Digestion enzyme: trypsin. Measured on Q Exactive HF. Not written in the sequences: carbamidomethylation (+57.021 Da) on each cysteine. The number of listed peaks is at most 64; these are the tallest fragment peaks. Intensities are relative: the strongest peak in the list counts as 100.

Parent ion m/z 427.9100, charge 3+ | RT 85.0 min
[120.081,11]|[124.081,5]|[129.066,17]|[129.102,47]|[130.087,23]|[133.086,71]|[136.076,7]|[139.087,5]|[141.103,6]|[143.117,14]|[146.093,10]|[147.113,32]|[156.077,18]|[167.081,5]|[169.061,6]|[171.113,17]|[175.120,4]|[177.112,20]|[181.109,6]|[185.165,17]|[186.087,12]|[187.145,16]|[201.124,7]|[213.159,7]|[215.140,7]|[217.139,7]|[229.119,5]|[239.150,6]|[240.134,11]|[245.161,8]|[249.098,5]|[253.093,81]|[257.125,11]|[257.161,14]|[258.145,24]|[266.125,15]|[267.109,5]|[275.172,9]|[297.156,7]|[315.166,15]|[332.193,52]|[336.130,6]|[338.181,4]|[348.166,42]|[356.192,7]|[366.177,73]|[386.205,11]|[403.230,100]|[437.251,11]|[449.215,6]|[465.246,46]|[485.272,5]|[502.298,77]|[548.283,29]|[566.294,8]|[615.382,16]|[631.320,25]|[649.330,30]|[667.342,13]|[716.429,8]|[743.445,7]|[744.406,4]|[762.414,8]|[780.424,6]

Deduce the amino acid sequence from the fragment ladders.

Given a precursor m/z of 427.9100 and a charge of 3+, the neutral mass equals 1280.708 Da.

Beginning at water plus a proton (19.018), read the y ions from the C-terminus:
y1 147.113: +128.095 = K
y2 275.172: +128.059 = Q
y3 332.193: +57.021 = G
y4 403.230: +71.037 = A
y5 502.298: +99.068 = V
y6 615.382: +113.084 = L/I
y7 716.429: +101.047 = T
From the final y ion to the full peptide (MH+): 565.29 = a gap, not read here

b ions, from the N-terminus, starting at a proton (1.007):
b2 253.093: +252.086 = a gap that fits D + H (order open)
b3 366.177: +113.084 = L/I
b4 465.246: +99.069 = V
b5 566.294: +101.048 = T
b6 667.342: +101.048 = T
b7 780.424: +113.082 = L/I

So far the sequence reads (252.086 Da)LVTTLVAGQK, with masses in place of the unread parts. L stands for leucine or isoleucine, which have the same mass.

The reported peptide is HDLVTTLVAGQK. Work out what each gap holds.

HD accounts for the 252.086 gap (calc. 252.086).
The whole peptide comes to 1280.709 Da, against 1280.708 measured.

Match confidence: firm, 99%
Peaks accounted for:
AG internal: 129.07
y1-18: 129.10
y1-17: 130.09
VA-28 internal: 143.12
y1: 147.11
VA internal: 171.11
LV-28 internal: 185.17
GQ internal: 186.09
TL-28 internal: 187.15
VT internal: 201.12
LV internal: 213.16
TL internal: 215.14
DL internal: 229.12
b2: 253.09
AGQ internal: 257.13
y2-18: 257.16
y2-17: 258.15
y2: 275.17
y3-17: 315.17
y3: 332.19
a3: 338.18
b3-18: 348.17
VAGQ internal: 356.19
b3: 366.18
y4-17: 386.21
y4: 403.23
a4: 437.25
b4: 465.25
y5-17: 485.27
y5: 502.30
b5-18: 548.28
b5: 566.29
y6: 615.38
b6-18: 649.33
b6: 667.34
y7: 716.43
b7-18: 762.41
b7: 780.42